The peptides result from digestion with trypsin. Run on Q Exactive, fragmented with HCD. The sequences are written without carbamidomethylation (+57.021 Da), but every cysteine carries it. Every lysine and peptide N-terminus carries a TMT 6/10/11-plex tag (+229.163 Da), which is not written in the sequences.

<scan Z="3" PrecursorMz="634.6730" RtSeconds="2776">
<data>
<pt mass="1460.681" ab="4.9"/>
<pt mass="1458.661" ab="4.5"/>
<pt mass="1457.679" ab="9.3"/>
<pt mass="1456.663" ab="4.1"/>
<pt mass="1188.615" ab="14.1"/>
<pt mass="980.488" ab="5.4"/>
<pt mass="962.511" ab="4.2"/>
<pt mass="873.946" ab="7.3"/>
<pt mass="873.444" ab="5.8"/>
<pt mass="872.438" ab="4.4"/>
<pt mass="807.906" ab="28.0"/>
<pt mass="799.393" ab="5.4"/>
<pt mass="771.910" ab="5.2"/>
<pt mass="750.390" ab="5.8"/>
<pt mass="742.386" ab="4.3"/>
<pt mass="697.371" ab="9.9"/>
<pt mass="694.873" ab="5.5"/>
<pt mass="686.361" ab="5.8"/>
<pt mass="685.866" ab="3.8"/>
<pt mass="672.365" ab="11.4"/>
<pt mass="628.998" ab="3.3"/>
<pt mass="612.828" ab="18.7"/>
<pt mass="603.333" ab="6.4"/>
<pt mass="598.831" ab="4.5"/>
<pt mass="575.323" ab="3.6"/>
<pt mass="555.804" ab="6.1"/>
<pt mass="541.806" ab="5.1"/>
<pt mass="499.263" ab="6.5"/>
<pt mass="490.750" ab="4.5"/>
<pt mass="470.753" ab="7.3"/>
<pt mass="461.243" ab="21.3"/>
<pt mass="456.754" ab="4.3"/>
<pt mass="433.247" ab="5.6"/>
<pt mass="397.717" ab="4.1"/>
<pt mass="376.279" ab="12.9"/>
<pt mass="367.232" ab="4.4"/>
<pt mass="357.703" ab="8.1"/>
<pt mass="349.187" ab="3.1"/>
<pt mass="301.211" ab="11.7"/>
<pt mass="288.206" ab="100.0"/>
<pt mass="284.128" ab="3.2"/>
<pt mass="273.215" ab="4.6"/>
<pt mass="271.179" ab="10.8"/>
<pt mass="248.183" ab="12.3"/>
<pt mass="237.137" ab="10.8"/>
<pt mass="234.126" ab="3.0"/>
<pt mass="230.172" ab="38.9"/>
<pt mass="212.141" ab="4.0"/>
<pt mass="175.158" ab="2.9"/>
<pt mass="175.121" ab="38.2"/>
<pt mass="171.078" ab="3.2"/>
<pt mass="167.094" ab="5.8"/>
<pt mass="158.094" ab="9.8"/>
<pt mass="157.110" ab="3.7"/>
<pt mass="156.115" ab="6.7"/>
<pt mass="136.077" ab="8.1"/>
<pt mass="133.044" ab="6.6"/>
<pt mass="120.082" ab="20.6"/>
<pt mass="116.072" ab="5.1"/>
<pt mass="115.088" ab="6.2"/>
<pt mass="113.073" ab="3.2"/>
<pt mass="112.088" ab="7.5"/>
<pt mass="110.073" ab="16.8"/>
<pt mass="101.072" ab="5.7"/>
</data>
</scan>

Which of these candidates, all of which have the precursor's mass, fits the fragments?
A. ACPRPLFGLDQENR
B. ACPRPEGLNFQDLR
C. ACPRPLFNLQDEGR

(B)

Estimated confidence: secure
What each peak is: Imm-Q = 101.072 | Imm-R-NH3 = 112.088 | Imm-F = 120.082 | Imm-C(cam) = 133.044 | y1-H2O = 157.110 | y1-NH3 = 158.094 | y1 = 175.121 | cleaved tag = 230.172 | y2-NH3 = 271.179 | a1 = 273.215 | PEG internal = 284.128 | y2 = 288.206 | b1 = 301.211 | b4-NH3++ = 349.187 | b4++ = 357.703 | b5-NH3++ = 397.717 | a2 = 433.247 | b2 = 461.243 | b6++ = 470.753 | b7-NH3++ = 490.750 | b7++ = 499.263 | b8++ = 555.804 | b9++ = 612.828 | precursor-NH3+++ = 628.998 | b10++ = 686.361 | b4-NH3 = 697.371 | b11++ = 750.390 | b12-NH3++ = 799.393 | b12++ = 807.906 | y8 = 962.511 | b7-NH3 = 980.488 | y10 = 1188.615